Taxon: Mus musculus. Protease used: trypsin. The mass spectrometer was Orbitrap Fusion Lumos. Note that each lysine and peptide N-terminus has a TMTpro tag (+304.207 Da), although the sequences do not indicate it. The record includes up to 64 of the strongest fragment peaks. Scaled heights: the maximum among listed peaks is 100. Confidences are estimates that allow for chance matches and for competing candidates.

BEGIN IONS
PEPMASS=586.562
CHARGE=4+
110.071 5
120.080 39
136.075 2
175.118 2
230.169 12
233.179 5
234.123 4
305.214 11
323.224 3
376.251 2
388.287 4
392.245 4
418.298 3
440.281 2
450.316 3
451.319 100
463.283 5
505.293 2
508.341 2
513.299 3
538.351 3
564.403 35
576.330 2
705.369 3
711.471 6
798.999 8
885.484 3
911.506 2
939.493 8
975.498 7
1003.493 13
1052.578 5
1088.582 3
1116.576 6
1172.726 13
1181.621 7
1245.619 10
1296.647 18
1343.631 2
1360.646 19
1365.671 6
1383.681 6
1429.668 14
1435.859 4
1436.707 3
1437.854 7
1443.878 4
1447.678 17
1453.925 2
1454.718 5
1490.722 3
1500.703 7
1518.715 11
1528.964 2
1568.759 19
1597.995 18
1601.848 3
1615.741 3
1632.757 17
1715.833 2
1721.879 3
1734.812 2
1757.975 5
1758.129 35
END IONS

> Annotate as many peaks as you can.
y1 451.319; y2 564.403; y3 711.471; b5 1003.493; b6 1116.576; b7 1245.619; b8 1360.646; b9 1447.678; b10 1518.715; b11 1632.757; b5-CH4SO 939.493; b6-CH4SO 1052.578; b7-CH4SO 1181.621; b8-CH4SO 1296.647; b8-NH3 1343.631; b9-CH4SO 1383.681; b9-H2O 1429.668; b10-CH4SO 1454.718; b10-H2O 1500.703; b11-CH4SO 1568.759; b11-NH3 1615.741; b12-CH4SO 1715.833; a5 975.498; a6 1088.582; a10 1490.722; immonium H 110.071; immonium F 120.080; tag ion 305.214

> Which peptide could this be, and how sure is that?
REEM[+15.9949]HLEDSANFIK
P(correct): 0.99

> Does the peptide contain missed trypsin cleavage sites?
No cut occurred after R1, so the count is 1.

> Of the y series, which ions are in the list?
y1, y2 and y3.

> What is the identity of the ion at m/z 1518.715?
The peak at m/z 1518.715 belongs to b10, i.e. the first 10 residues (REEMHLEDSA), charge 1+.